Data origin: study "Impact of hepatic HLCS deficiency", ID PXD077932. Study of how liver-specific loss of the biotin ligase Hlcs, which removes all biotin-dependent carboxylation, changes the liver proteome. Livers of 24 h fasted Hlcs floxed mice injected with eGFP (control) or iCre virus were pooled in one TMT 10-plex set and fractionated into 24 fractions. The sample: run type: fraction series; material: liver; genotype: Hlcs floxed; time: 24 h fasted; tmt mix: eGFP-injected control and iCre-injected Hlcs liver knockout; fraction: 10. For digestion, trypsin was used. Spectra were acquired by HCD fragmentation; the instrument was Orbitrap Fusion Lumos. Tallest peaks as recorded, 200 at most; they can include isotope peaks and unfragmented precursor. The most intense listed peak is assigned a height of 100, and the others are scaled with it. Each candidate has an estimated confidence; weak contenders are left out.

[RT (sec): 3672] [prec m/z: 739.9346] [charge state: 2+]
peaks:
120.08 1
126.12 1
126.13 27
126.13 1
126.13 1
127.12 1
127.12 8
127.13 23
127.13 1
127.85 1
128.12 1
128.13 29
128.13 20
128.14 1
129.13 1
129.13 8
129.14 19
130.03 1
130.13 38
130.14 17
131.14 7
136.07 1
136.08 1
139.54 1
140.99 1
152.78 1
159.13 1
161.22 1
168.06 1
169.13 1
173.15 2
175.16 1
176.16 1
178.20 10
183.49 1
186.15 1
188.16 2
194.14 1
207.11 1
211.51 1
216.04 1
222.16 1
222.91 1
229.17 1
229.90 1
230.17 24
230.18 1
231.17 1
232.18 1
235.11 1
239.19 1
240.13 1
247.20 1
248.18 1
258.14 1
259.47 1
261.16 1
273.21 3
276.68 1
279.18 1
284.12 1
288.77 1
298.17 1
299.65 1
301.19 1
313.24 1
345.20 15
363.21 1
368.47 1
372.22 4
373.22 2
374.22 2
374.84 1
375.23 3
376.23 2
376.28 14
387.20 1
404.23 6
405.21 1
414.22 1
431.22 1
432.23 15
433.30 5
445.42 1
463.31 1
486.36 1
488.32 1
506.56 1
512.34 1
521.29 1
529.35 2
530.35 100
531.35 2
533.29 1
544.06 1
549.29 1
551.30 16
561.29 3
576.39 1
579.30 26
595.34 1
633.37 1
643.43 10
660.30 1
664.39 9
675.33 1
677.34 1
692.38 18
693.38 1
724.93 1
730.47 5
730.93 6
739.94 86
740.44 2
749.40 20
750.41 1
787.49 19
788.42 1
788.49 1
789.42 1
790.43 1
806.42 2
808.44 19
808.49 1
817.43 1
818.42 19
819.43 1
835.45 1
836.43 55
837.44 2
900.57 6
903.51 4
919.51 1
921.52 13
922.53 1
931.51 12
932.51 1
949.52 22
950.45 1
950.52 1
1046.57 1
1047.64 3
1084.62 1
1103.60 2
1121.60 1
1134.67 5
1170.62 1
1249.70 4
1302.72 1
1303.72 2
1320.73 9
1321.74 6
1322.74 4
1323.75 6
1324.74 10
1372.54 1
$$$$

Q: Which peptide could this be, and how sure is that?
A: [+229.1629]-DSFLGSIPGK[+229.1629], firm

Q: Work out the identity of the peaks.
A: 120.08 immonium F, 126.12 reporter ion, 126.13 reporter ion, 126.13 reporter ion, 126.13 reporter ion, 127.12 reporter ion, 127.12 reporter ion, 127.13 reporter ion, 127.13 reporter ion, 128.12 reporter ion, 128.13 reporter ion, 128.13 reporter ion, 128.14 reporter ion, 129.13 reporter ion, 129.13 reporter ion, 129.14 reporter ion, 130.13 reporter ion, 130.14 reporter ion, 131.14 reporter ion, 207.11 int SF-CO, 230.17 whole tag, 231.17 whole tag isotope, 235.11 int SF, 240.13 int LGS-H2O, 258.14 int LGS, 261.16 int FL, 298.17 int SIP, 345.20 b1+, 376.28 y1+, 404.23 a2+, 405.21 int SFLG, 414.22 b2-H2O+, 432.23 b2+, 433.30 y2+, 512.34 y3-H2O+, 530.35 y3+, 531.35 y3+ isotope, 551.30 a3+, 561.29 b3-H2O+, 579.30 b3+, 643.43 y4+, 664.39 a4+, 692.38 b4+, 693.38 b4+ isotope, 730.47 y5+, 730.93 precursor-H2O++, 739.94 precursor++, 740.44 precursor++ isotope, 749.40 b5+, 750.41 b5+ isotope, 787.49 y6+, 788.49 y6+ isotope, 808.44 a6+, 818.42 b6-H2O+, 819.43 b6-H2O+ isotope, 836.43 b6+, 837.44 b6+ isotope, 900.57 y7+, 921.52 a7+, 922.53 a7+ isotope, 931.51 b7-H2O+, 932.51 b7-H2O+ isotope, 949.52 b7+, 950.52 b7+ isotope, 1046.57 b8+, 1047.64 y8+, 1103.60 b9+, 1134.67 y9+